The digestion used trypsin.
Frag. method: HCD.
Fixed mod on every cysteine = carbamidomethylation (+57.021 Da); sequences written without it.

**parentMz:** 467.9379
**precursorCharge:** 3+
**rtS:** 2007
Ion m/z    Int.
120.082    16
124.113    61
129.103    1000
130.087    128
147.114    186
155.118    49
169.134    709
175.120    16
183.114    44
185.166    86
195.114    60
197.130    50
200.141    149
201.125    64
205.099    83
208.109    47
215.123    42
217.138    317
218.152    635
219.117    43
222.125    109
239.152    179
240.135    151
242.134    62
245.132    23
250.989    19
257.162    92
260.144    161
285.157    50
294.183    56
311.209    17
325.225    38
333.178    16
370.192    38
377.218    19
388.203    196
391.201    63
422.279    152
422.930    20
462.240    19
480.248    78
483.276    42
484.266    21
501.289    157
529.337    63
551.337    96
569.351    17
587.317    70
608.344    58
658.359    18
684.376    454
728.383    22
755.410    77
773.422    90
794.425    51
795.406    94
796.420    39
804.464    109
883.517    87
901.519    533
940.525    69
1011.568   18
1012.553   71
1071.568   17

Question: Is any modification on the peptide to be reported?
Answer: Negative.

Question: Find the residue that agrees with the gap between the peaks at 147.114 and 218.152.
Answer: It works out to 71.038, which fits alanine (A) (residue mass 71.037).

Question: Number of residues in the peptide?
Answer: It has 12 residues.

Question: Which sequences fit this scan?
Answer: IMKQPPVKFDAK
Probability correct: 0.99

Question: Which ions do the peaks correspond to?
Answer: Imm-F (120.082), y1-H2O (129.103), y1-NH3 (130.087), y1 (147.114), y2-H2O (200.141), y2-NH3 (201.125), a2 (217.138), y2 (218.152), b2 (245.132), int(PPV) (294.183), int(PVK) (325.225), y3 (333.178), int(MKQ) (388.203), int(KFD) (391.201), int(PPVK) (422.279), y4-H2O (462.240), y4 (480.248), b4-H2O (483.276), b4-NH3 (484.266), b4 (501.289), int(PPVKF) (569.351), int(PVKFD) (587.317), y5 (608.344), int(PVKFDA) (658.359), int(PPVKFD) (684.376), y7 (804.464), y8 (901.519), y9-H2O (1011.568), y9-NH3 (1012.553)

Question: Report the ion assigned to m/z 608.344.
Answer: Peak at m/z 608.344, assigned y5: the last 5 residues (KFDAK), charge 1+.

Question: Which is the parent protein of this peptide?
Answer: Serine/threonine-protein kinase ULK4 (ULK4, Q96C45), residues 430 to 441.